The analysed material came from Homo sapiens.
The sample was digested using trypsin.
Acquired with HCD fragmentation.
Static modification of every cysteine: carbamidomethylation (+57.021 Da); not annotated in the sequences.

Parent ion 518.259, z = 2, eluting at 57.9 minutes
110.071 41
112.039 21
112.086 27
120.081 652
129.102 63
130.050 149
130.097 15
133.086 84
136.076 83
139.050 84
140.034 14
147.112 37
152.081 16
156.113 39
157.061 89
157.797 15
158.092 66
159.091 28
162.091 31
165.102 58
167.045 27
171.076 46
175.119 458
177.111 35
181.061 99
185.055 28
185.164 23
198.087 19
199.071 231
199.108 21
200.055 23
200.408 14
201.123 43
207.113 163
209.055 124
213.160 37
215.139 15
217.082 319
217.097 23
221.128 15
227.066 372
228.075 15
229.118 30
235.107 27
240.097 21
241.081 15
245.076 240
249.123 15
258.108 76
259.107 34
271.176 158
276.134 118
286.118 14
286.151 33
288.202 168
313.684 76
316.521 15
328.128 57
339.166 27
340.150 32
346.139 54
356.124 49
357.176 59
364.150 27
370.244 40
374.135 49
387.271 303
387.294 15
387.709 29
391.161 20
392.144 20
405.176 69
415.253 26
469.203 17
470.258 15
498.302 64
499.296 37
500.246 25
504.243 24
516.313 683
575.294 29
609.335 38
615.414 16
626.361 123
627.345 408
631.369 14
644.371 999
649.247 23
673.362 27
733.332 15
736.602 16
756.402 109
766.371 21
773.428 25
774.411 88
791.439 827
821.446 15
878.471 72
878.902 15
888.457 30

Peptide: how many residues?
Peptide length = 8 residues.

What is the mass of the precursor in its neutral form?
Mass (neutral) 1034.503 Da, computed as (m/z − 1.00728) × 2.

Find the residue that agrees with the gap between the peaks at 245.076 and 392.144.
The distance between the peaks is 147.068, which fits the residue mass of phenylalanine (F), 147.068.

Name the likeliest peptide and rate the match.
1. [Acetyl]-DSFQEVLR | 99%

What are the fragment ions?
| m/z | ion |
|---|---|
| 112.086 | immonium R-NH3 |
| 120.081 | immonium F |
| 130.050 | a1 |
| 158.092 | y1-NH3 |
| 175.119 | y1 |
| 185.164 | int VL-CO |
| 201.123 | int EV-CO |
| 207.113 | int SF-CO |
| 213.160 | int VL |
| 217.082 | a2 |
| 217.097 | int SF-H2O |
| 227.066 | b2-H2O |
| 229.118 | int EV |
| 235.107 | int SF |
| 240.097 | int QE-H2O |
| 245.076 | b2 |
| 258.108 | int QE |
| 271.176 | y2-NH3 |
| 276.134 | int FQ |
| 288.202 | y2 |
| 313.684 | y5-H2O 2+ |
| 339.166 | int QEV-H2O |
| 357.176 | int QEV |
| 364.150 | a3 |
| 370.244 | y3-NH3 |
| 374.135 | b3-H2O |
| 387.271 | y3 |
| 387.709 | y6-NH3 2+ |
| 392.144 | b3 |
| 405.176 | int FQE |
| 470.258 | int QEVL |
| 498.302 | y4-H2O |
| 504.243 | int FQEV |
| 516.313 | y4 |
| 626.361 | y5-H2O |
| 627.345 | y5-NH3 |
| 644.371 | y5 |
| 649.247 | b5 |
| 773.428 | y6-H2O |
| 774.411 | y6-NH3 |
| 791.439 | y6 |
| 878.471 | y7 |

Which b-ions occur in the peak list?
b2, b3 and b5.

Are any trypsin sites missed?
Zero missed sites.

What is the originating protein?
Collagen alpha-3(VI) chain (COL6A3, P12111), residues 1653 to 1660.